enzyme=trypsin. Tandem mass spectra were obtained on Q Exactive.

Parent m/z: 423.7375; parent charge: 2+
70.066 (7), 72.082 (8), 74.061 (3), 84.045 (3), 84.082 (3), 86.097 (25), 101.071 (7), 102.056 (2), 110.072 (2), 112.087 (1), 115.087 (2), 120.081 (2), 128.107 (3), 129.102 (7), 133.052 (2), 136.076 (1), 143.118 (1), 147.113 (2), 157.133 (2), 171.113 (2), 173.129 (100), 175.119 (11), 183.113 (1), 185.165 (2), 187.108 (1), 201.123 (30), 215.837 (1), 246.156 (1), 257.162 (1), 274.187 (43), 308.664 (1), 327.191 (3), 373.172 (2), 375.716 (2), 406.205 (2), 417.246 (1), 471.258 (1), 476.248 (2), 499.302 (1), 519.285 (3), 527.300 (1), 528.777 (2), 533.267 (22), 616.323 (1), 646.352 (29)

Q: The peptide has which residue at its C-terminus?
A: Arginine (R).

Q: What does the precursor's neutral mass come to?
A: The neutral mass is 845.460 Da, from (m/z − 1.00728) × 2.

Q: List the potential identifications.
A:
- TVIGSDVR	99%

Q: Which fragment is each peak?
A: y1 = 175.119; y2 = 274.187; y4 = 476.248; y5 = 533.267; y6 = 646.352; b2 = 201.123; y2-17 = 257.162; b2-18 = 183.113; a1 = 74.061; a2 = 173.129; IG-28 internal = 143.118; IG internal = 171.113; IGSD internal = 373.172; imm V = 72.082; imm L/I = 86.097; imm R-17 = 112.087

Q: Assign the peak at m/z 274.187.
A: m/z 274.187 represents y2, namely the last 2 residues (VR), charge 1+.